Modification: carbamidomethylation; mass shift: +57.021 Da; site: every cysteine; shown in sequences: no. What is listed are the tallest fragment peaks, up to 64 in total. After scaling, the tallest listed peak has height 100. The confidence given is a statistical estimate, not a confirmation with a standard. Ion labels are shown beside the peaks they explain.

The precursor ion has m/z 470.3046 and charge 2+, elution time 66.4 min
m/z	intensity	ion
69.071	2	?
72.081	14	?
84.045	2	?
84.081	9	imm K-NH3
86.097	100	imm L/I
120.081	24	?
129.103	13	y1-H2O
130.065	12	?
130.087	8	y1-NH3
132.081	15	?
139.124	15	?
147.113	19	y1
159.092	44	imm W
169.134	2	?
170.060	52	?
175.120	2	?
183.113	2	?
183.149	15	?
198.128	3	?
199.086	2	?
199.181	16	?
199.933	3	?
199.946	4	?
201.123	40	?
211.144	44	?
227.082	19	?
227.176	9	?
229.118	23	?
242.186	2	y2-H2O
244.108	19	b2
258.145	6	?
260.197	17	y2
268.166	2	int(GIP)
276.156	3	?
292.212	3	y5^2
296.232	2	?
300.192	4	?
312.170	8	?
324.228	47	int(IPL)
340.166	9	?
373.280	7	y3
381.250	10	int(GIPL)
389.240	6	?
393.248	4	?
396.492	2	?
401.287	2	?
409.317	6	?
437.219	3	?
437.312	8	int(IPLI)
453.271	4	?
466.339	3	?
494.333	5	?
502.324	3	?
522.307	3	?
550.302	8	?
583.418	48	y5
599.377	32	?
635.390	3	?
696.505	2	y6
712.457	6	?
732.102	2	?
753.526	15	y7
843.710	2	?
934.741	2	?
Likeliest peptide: WGIPLIIK
How sure: 99%
Close rivals: none in contention
Calculated mass: 938.5953 Da
Explained intensity: 46%
Bonds covered: 6 of 7
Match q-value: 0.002
Order not fixed by the main ion series: P4-L5

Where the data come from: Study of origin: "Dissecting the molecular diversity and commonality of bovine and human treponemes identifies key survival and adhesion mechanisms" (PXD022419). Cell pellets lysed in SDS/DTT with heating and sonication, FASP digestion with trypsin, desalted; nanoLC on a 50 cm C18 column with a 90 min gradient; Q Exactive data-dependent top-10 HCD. Recorded for this sample: organism: Treponema phagedenis; material: cell pellet. Proteins were subjected to digestion with trypsin. For these measurements the instrument was Q Exactive.